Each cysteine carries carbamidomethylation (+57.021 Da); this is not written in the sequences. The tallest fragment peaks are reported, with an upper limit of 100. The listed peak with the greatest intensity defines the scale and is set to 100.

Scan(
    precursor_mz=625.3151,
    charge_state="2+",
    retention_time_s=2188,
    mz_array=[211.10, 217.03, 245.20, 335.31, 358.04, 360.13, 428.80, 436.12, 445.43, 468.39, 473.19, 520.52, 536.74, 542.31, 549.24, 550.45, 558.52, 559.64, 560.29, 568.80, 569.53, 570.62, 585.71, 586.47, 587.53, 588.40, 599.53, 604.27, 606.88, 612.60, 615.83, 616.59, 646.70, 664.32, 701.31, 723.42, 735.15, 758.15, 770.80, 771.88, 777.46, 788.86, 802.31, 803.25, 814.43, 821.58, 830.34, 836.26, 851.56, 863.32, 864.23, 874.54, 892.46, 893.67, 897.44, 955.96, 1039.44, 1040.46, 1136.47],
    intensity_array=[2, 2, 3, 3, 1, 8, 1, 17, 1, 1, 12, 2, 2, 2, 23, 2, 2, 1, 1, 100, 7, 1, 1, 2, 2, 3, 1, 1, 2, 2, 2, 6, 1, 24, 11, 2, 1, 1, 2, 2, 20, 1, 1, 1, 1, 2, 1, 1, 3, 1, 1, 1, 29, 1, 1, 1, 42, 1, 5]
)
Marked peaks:
| m/z | ion |
|---|---|
| 335.31 | y2 |
| 436.12 | y3 |
| 549.24 | y4 |
| 664.32 | y5 |
| 777.46 | y6 |
| 892.46 | y7 |
| 1039.44 | y8 |
| 1136.47 | y9 |
| 568.80 | y9++ |
| 473.19 | b4 |
| 586.47 | b5 |
| 701.31 | b6 |
| 1040.46 | y8 M+1 |
Suggested sequence: IPFDLDITCR
Estimated confidence: 0.99
Could also be: nothing close
Precursor mass error: -1.3 ppm | Explained intensity: 77% | Backbone bonds with an ion: 8 of 9

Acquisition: Organisms in this study: Acetobacterium wieringae and Anaerotignum neopropionicum DSM 3847. The study asks how a synthetic co-culture of the carboxydotrophic acetogen Acetobacterium wieringae strain JM and the propionigenic Anaerotignum neopropionicum converts carbon monoxide into propionate. Co-cultures grown on CO with acetate were sampled for proteomics at the acetogenic phase (day 4) and at later propionigenic phases (days 11 and 15); gel lanes were cut into slices and measured separately. The sample: strain: Acetobacterium wieringae strain JM + Anaerotignum neopropionicum DSM 3847; material: cell pellet; treatment: carbon monoxide with 20 mM acetate; medium: basal medium with 1 mM formate, 0.1 g/L yeast extract, 20 mM acetate, CO/N2/CO2 (50:30:20) headspace; time: day 4; extract: SDS lysate, in-gel trypsin digest; fraction: gel slice 2. The peptides come from proteins digested with trypsin. MS instrument: LTQ Orbitrap | fragmentation: CID. Fragment m/z values are accurate only to about 0.5.